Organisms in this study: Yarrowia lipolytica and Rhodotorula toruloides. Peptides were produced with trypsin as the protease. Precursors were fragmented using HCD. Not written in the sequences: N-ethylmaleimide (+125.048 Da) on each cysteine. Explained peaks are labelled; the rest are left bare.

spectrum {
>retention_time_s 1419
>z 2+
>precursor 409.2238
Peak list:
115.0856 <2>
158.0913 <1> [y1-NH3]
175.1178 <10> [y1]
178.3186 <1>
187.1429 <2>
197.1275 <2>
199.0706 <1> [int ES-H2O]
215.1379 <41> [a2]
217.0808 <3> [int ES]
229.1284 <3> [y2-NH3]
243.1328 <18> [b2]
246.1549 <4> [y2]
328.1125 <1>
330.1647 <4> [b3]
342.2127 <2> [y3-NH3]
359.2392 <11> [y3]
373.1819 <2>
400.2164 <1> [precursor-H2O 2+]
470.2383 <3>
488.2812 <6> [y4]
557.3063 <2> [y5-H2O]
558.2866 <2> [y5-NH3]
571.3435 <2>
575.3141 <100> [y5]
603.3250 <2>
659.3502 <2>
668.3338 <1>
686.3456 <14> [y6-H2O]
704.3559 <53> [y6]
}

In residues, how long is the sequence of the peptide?
It has 7 residues.

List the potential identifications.
  IESELAR, probability 99%